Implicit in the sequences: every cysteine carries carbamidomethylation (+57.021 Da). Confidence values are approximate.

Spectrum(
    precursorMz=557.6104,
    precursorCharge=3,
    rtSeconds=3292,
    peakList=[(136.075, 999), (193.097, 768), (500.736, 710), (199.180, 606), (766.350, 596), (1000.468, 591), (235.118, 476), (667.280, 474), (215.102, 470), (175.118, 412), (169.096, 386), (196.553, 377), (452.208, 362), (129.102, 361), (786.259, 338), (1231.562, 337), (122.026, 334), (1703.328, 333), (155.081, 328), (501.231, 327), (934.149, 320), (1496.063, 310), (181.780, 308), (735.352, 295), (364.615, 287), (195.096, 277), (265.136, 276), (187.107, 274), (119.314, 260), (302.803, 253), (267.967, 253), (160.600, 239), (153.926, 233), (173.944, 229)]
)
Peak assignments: 175.118 -> y1+ +R | 667.280 -> y6+ | 766.350 -> y7+ +V | 452.208 -> y8++ +H | 1000.468 -> y9+ +P | 500.736 -> y9++ | 215.102 -> b2+ +VD | 187.107 -> a2+
Rank 1: VDLIETPHVCSSASR (prob. 0.90)
Chemical formula: C69H115N21O25S; Calculated mass: 1669.8094 Da; Share of listed intensity explained: 29%; Cleavages seen: 6 of 14; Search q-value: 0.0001; Protein: Complement C3-like (LOC115582857, A0A671YR33); Organism: Sparus aurata; Precursor neutral mass: 1669.809 Da; Order taken from the database: V1-D2, L3-T6, C10-S14

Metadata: Source species: Sparus aurata. Recorded for this sample: material: liver; trial: net handling; time: 45 days. The protease used was trypsin. Spectra were acquired on Q Exactive.